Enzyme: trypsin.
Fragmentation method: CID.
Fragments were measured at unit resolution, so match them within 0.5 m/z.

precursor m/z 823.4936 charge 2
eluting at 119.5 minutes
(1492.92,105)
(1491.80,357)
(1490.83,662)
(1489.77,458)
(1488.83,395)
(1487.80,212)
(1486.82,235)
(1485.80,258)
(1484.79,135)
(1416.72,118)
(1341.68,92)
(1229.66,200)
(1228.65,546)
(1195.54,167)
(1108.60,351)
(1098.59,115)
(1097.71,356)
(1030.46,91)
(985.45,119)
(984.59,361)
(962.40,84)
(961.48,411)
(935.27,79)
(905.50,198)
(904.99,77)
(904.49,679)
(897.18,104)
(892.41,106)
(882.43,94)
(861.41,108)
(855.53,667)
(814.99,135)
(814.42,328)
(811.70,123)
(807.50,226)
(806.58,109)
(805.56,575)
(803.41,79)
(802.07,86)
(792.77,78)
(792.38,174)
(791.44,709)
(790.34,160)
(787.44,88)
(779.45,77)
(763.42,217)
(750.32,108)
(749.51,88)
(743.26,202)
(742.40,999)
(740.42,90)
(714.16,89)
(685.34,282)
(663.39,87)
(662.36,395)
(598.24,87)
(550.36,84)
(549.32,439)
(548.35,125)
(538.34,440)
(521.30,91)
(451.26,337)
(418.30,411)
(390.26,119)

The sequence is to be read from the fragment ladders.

The neutral mass of the precursor (m/z 823.4936, 2+) is 1644.973 Da.

With water plus a proton (19.018) as the starting point, the y ladder from the C-terminus reads:
y1 451.26: +432.24 = K(+304.21)
y2 538.34: +87.08 = S
y3 685.34: +147.00 = F
y4 742.40: +57.06 = G
y5 855.53: +113.13 = L/I
y6 984.59: +129.06 = E
y7 1097.71: +113.12 = L/I
y8 1228.65: +130.94 = M
Remainder from the last y ion to MH+: 417.33 = L/I with the terminal +304.21

b series (read from the N-terminus; start 1.007, a proton):
b1 418.30: +417.29 = L/I with the terminal +304.21
b2 549.32: +131.02 = M
b3 662.36: +113.04 = L/I
b4 791.44: +129.08 = E
b5 904.49: +113.05 = L/I
b6 961.48: +56.99 = G
b7 1108.60: +147.12 = F
b8 1195.54: +86.94 = S
Gap between the last b ion and the whole peptide (MH+, less water): 432.43 = K(+304.21)

Answer: the peptide is [TMTpro]-LMLELGFSK[TMTpro], with calculated mass 1644.977 Da. Caveat: nothing in these steps tells L from I.

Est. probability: 99%
Annotated peaks: 390.26 (a1), 418.30 (b1), 451.26 (y1), 521.30 (a2 or y2-NH3), 538.34 (y2), 549.32 (b2), 550.36 (b2 13C), 662.36 (b3), 663.39 (b3 13C), 685.34 (y3), 742.40 (y4), 743.26 (y4 13C), 763.42 (a4), 791.44 (b4), 792.38 (b4 13C), 814.42 (precursor-H2O(2+)), 855.53 (y5), 904.49 (b5), 961.48 (b6), 962.40 (b6 13C), 984.59 (y6), 985.45 (y6 13C), 1097.71 (y7), 1098.59 (y7 13C), 1108.60 (b7), 1195.54 (b8), 1228.65 (y8), 1229.66 (y8 13C)